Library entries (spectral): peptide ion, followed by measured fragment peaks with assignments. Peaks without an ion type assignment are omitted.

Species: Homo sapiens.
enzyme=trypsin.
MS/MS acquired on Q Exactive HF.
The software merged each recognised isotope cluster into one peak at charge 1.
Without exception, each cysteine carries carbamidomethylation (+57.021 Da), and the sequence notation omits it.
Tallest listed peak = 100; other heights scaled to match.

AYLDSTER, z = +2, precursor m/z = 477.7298
102.055 2 imm. E
112.087 2 imm. R-NH3
136.076 60 imm. Y
158.092 1 y1-NH3
175.119 10 y1
201.123 3 internal LD-CO
207.113 85 a2
229.118 3 internal LD
235.108 32 b2
249.160 6 internal YL-CO
277.154 2 internal YL
304.161 1 y2
348.192 1 b3
405.209 3 y3
492.241 41 y4
589.257 3 y5-H2O
590.241 1 y5-NH3
607.268 69 y5
702.342 3 y6-H2O
703.326 1 y6-NH3
720.353 100 y6
883.415 5 y7
How sure: confident

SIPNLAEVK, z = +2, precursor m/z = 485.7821
102.055 4 imm. E
129.102 6 y1-H2O
130.086 4 y1-NH3
147.113 7 y1
173.129 68 a2
184.108 1 internal PN-CO
201.124 11 b2
212.103 12 internal PN
228.134 1 internal NL
246.181 11 y2
314.171 1 internal LAE
325.187 7 internal IPN
357.213 2 y3-H2O
375.224 3 y3
396.224 5 internal PNLA
428.214 1 internal NLAE
446.261 6 y4
525.268 14 internal PNLAE
559.345 11 y5
596.341 1 b6
624.336 5 internal PNLAEV
656.361 3 y6-NH3
673.389 16 y6
753.414 7 y7-NH3
770.441 100 y7
How sure: confident